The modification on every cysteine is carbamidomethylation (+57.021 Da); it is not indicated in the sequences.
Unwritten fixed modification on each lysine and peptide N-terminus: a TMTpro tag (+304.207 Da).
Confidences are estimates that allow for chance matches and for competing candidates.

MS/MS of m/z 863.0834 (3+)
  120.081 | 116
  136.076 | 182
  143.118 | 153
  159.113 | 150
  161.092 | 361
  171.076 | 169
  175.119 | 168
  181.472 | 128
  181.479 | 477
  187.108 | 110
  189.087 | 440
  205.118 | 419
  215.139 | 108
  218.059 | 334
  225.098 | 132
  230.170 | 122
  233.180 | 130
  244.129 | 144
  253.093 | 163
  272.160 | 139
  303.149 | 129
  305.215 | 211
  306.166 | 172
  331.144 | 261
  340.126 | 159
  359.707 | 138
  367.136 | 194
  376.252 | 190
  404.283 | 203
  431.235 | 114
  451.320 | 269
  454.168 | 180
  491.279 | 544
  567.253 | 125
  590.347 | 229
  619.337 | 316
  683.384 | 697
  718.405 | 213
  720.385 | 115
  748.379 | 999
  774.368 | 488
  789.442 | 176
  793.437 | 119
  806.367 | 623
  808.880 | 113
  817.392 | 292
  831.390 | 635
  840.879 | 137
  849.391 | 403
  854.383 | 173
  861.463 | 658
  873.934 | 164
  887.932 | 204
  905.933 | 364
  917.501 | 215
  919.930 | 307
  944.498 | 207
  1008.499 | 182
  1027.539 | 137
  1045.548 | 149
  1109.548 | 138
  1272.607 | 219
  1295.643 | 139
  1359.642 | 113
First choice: ADQELM(+15.99)TYSHDNIICGITSV
Confidence: 0.99
Elemental formula: C103[13C]7H176N26[15N]2O39S2
Calculated monoisotopic mass: 2586.2266 Da
Mass error: +0.7 ppm
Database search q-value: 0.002
Precursor neutral mass: 2586.228 Da
Stretches of unproven order: H10-D11, N12-I13, I14-I17, S19-V20
Peaks accounted for: y2+ (205.118), y3+ (306.166), b1+ (376.252), b2+ (491.279), b3+ (619.337), b4+ (748.379), b5+ (861.463), b6+ (1008.499), b7+ (1109.548), b8+ (1272.607), b9+ (1359.642), b11++ (806.367), b13++ (919.930), y2-H2O+ (187.108), b6-CH4SO+ (944.498), b7-CH4SO+ (1045.548), b9-CH4SO+ (1295.643), b12-H2O++ (854.383), a4+ (720.385), GIT internal (272.160), ICG internal (331.144), SHD internal (340.126), HDN internal (367.136), SHDN internal (454.168), imm Y (136.076), tag ion (305.215)

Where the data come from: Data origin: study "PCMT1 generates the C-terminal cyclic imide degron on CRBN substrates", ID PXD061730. The study covers Homo sapiens and Mus musculus. Conditions of this sample: run type: fraction series; material: hippocampus; tmt channels: wild type and Crbn knockout mice (4 each); fraction: 4. The protease here was trypsin. Data were collected with HCD fragmentation on Orbitrap Eclipse.